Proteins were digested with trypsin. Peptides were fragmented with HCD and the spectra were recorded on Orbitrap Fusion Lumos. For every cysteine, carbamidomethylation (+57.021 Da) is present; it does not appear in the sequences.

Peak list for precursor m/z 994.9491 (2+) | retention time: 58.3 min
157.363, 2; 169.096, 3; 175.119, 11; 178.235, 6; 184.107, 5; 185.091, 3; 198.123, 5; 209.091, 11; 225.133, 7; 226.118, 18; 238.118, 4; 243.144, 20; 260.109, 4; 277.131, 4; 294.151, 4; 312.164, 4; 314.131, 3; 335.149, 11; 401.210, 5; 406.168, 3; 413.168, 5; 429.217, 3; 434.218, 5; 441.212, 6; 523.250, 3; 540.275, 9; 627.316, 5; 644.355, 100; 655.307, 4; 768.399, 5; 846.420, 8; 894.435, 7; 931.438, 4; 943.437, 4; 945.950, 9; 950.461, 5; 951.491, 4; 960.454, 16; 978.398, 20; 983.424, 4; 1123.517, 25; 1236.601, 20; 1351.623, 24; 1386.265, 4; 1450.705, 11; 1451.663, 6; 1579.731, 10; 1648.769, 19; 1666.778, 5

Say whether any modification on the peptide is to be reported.
Yes - phosphorylation on S3.

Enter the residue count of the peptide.
Its length is 16 residues.

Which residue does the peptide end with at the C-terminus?
Arginine, symbol R.

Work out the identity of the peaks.
y1 at 175.119, b2-H2O at 225.133, b2-NH3 at 226.118, b2 at 243.144, b3-H3PO4 at 312.164, y2 at 335.149, y3 at 434.218, b4-H3PO4 at 441.212, b9-H3PO4 2+ at 523.250, b5-H3PO4 at 540.275, y5 at 644.355, b6-H3PO4 at 655.307, y7 at 846.420, b8-H3PO4 at 931.438, y8-NH3 at 943.437, precursor-H3PO4 2+ at 945.950, y8 at 960.454, y9 at 1123.517, y10 at 1236.601, y11 at 1351.623, y12 at 1450.705, y13 at 1579.731, y14-H3PO4 at 1648.769

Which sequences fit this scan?
NKS(+79.97)EVDLYNSDPLVCR (prob. 0.99)

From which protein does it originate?
Monoglyceride lipase (Mgll, O35678), residues 187 to 202.

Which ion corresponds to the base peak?
For m/z 644.355, the assignment is y5: the last 5 residues (PLVCR), charge 1+.

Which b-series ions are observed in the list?
b2.

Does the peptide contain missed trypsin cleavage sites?
1 missed: after K2.